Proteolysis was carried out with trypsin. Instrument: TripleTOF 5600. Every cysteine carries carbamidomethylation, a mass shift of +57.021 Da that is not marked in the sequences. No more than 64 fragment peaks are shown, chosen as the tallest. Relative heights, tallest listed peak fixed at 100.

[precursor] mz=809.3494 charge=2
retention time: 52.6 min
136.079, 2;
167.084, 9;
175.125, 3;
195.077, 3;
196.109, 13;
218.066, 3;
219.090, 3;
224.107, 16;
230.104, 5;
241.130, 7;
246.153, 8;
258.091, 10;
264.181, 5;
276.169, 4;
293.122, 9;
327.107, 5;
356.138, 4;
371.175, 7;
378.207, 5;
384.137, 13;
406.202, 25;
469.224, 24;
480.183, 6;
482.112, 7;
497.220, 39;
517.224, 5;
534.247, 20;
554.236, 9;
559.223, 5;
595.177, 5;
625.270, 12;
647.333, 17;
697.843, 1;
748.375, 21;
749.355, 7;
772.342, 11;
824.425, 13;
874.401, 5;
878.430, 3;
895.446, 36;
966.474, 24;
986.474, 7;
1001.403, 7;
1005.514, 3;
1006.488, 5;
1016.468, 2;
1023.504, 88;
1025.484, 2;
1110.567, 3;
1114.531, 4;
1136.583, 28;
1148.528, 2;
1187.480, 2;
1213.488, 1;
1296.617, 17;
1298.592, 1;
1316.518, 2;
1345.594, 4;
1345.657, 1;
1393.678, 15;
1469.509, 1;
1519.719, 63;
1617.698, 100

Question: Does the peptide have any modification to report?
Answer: Yes. To be listed: phosphorylation on S2.

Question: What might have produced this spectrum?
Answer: GS[Phospho]PCIGAFTIQCAR
Probability correct: 99%

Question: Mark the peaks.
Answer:
224.107 → b3-H3PO4
246.153 → y2
258.091 → int PC
371.175 → int PCI
384.137 → b4-H3PO4
482.112 → b4
497.220 → b5-H3PO4
517.224 → y4-NH3
534.247 → y4
554.236 → b6-H3PO4
625.270 → b7-H3PO4
647.333 → y5
748.375 → y6
772.342 → b8-H3PO4
878.430 → y7-NH3
895.446 → y7
966.474 → y8
986.474 → b10-H3PO4
1006.488 → y9-NH3
1023.504 → y9
1114.531 → b11-H3PO4
1136.583 → y10
1296.617 → y11
1345.594 → b13-H3PO4
1393.678 → y12
1617.698 → parent

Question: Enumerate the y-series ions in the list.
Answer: y2, y4, y5, y6, y7, y8, y9, y10, y11 and y12.

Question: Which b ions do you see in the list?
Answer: b4.

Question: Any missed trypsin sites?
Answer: None were missed.

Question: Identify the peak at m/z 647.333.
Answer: What appears at m/z 647.333 is y5, namely the last 5 residues (IQCAR), charge 1+.